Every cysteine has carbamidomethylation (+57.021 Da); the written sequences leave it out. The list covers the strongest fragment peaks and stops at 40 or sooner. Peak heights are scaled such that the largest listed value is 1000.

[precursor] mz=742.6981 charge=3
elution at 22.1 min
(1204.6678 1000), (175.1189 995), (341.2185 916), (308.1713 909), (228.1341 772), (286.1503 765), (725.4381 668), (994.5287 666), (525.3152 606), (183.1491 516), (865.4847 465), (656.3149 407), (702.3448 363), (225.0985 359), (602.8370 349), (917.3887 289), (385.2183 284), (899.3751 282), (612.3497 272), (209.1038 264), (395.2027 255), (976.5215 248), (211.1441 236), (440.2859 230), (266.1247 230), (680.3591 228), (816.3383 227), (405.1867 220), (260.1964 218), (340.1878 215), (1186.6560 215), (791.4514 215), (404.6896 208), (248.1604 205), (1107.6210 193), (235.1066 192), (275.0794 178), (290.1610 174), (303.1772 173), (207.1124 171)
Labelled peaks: nothing assigned
Candidate: no peptide assigned

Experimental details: The analysed material came from Homo sapiens. Conditions of this sample: strain: SW1710; material: cultured cells; genotype: HDAC5 overexpression (lentiviral); health: urothelial carcinoma; medium: DMEM GlutaMAX with 10% fetal calf serum. The enzyme used for digestion was trypsin. Instrument: Q Exactive, HCD.